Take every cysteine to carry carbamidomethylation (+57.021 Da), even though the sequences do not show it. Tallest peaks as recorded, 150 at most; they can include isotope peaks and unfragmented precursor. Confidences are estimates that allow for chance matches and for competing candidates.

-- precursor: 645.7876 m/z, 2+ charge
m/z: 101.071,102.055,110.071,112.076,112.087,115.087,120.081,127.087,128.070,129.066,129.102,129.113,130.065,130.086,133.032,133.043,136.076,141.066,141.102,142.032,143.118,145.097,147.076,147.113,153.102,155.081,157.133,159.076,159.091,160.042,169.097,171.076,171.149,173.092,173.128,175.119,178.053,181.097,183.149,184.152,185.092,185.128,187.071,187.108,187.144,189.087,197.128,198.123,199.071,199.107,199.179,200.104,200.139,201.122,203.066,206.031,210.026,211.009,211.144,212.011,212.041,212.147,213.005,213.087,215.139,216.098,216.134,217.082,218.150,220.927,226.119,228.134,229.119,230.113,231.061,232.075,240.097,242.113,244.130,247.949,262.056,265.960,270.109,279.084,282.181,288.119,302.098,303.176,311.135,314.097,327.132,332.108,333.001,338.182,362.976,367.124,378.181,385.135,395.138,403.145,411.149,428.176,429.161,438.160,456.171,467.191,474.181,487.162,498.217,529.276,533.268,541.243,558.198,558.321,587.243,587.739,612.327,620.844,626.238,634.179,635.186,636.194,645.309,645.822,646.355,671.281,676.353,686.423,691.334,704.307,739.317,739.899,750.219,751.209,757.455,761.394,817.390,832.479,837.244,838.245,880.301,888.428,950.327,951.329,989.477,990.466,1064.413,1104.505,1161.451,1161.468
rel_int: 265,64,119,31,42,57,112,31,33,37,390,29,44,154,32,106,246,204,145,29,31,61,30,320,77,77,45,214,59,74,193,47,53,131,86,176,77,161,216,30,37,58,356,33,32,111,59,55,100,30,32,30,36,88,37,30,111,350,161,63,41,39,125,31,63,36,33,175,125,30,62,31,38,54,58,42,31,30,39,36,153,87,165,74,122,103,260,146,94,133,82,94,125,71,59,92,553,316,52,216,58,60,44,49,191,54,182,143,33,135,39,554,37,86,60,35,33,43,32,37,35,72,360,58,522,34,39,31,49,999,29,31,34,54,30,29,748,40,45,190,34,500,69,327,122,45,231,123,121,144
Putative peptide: ADDTAIYYCAK
Chance of being right: 99%
Close rivals: none close
Mods: only the fixed ones
Formula: C56H83N13O20S
Calculated monoisotopic mass: 1289.5598 Da
Precursor mass error: +0.7 ppm
Share of listed intensity explained: 49%
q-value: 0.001
Observed mass: 1289.561 Da
Termini: one end was not made by the enzyme
Annotated peaks:
ion	m/z
y5	704.307
y6	817.390
y4	541.243
y3	378.181
y7	888.428
y1-H2O	129.102
b2	187.071
y1	147.113
b4-H2O	385.135
b3	302.098
immonium Y	136.076
b4	403.145
a2	159.076
b5-H2O	456.171
b5	474.181
int. DT	217.082
int. DTA-H2O	270.109
y1-NH3	130.086
int. YYC	487.162
int. DDT-H2O	314.097
int. TA	173.092
y2	218.150
y9	1104.505
y8	989.477
int. DT-CO	189.087
immonium C(cam)	133.043
int. DTA	288.119
int. DT-H2O	199.071
int. DDT	332.108
y2-NH3	201.122
int. YY	327.132
int. TA-H2O	155.081
int. TA-CO	145.097
int. AI	185.128
int. DD	231.061
int. YCA	395.138
int. AI-CO	157.133
int. CA	232.075
int. DD-CO	203.066
int. YYCA	558.198
y2-H2O	200.139

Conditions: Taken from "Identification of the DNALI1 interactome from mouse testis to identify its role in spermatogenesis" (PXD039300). Species of origin: Mus musculus. The sample: material: testis; genotype: wild type; treatment: anti-DNALI1 immunoprecipitation; extract: anti-DNALI1 immunoprecipitate; method: Orbitrap Fusion HCD DDA. The peptides result from digestion with trypsin. The software merged each recognised isotope cluster into one peak at charge 1.